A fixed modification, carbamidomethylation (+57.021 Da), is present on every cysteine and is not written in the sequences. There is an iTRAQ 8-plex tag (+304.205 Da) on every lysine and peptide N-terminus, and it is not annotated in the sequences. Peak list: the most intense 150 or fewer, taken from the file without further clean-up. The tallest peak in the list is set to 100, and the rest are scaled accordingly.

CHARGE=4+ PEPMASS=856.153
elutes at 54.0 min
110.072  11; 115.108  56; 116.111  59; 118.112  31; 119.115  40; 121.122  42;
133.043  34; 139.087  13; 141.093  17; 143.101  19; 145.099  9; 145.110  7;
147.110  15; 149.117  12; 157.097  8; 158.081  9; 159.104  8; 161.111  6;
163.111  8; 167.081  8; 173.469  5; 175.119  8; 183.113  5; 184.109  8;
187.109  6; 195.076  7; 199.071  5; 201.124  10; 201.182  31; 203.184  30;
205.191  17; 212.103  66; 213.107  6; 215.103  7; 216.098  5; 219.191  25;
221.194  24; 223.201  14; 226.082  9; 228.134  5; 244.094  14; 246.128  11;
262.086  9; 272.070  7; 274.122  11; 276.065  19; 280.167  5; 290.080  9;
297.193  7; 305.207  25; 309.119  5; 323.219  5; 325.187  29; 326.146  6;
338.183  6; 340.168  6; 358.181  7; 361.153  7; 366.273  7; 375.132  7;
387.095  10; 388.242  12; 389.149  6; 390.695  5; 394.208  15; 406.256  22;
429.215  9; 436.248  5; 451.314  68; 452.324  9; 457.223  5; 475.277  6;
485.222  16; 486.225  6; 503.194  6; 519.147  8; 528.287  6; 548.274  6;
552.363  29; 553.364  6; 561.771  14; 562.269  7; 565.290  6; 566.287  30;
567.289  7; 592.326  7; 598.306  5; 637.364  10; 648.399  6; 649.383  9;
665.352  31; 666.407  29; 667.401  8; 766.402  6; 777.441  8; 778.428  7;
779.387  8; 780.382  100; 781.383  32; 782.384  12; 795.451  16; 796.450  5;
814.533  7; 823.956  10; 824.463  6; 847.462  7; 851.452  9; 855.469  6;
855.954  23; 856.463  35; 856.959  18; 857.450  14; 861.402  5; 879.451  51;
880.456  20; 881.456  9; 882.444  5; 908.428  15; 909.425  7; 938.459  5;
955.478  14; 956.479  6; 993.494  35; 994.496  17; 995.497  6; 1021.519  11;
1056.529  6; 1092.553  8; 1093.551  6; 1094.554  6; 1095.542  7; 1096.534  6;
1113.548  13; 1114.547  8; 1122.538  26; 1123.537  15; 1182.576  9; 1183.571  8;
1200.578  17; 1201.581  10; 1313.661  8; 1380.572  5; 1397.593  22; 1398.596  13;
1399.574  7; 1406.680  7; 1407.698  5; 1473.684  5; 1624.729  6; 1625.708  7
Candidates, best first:
- TCVDVNECDLNPNICLSGTCENTK	99%
PTMs: only the fixed ones; Monoisotopic mass: 3420.5879 Da; Backbone bonds with an ion: 19 of 23; Precursor neutral mass: 3420.583 Da; Residues whose order the peaks leave open: C8-D9, L10-N11, P12-I14
Explained peaks: 115.11 -> reporter, 116.11 -> reporter, 118.11 -> reporter, 119.12 -> reporter, 121.12 -> reporter, 133.04 -> imm. C(cam), 183.11 -> int. LS-H2O, 184.11 -> int. NP-CO, 201.12 -> int. LS, 212.10 -> int. NP, 213.11 -> int. NP isotope, 215.10 -> int. VD, 216.10 -> int. NT, 228.13 -> int. LN, 246.13 -> int. IC-CO, 262.09 -> int. TC, 272.07 -> int. EC-H2O, 274.12 -> int. IC, 276.07 -> int. CD, 290.08 -> int. EC, 325.19 -> int. LNP, 326.15 -> int. NPN, 361.15 -> int. CLS, 375.13 -> int. CVD, 389.15 -> int. CDL, 406.26 -> b1, 451.31 -> y1, 519.15 -> int. NECD, 548.27 -> b2-H2O, 552.36 -> y2, 553.36 -> y2 isotope, 566.29 -> b2, 567.29 -> b2 isotope, 637.36 -> a3, 648.40 -> y3-H2O, 649.38 -> y3-NH3, 665.35 -> b3, 666.41 -> y3, 777.44 -> y4-H2O, 778.43 -> y4-NH3, 780.38 -> b4, 781.38 -> b4 isotope, 782.38 -> b4 2nd isotope, 795.45 -> y4, 796.45 -> y4 isotope, 851.45 -> a5, 879.45 -> b5, 880.46 -> b5 isotope, 881.46 -> b5 2nd isotope, 938.46 -> y5-NH3, 955.48 -> y5, 956.48 -> y5 isotope, 993.49 -> b6, 994.50 -> b6 isotope, 995.50 -> b6 2nd isotope, 1056.53 -> y6, 1095.54 -> y7-H2O, 1113.55 -> y7, 1114.55 -> y7 isotope, 1122.54 -> b7, 1123.54 -> b7 isotope, 1182.58 -> y8-H2O, 1183.57 -> y8-H2O isotope, 1200.58 -> y8, 1201.58 -> y8 isotope, 1313.66 -> y9, 1380.57 -> b9-NH3, 1397.59 -> b9, 1398.60 -> b9 isotope, 1473.68 -> y10, 1624.73 -> b11

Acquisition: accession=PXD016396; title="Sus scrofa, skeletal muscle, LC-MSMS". The sample under study is from Sus scrofa domesticus. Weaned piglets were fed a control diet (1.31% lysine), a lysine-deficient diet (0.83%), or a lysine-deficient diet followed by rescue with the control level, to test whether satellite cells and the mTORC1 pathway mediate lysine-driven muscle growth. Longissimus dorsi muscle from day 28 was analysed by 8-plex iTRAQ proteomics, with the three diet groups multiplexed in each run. Sample conditions: run type: fraction series; strain: Duroc x Landrace x Large White crossbred; material: longissimus dorsi skeletal muscle; multiplexed diets: control (1.31% lysine), lysine deficiency (0.83% lysine), lysine rescue, pooled reference; fraction: 10. Protease used: trypsin. Peptides were fragmented with HCD and the spectra were recorded on Orbitrap Fusion.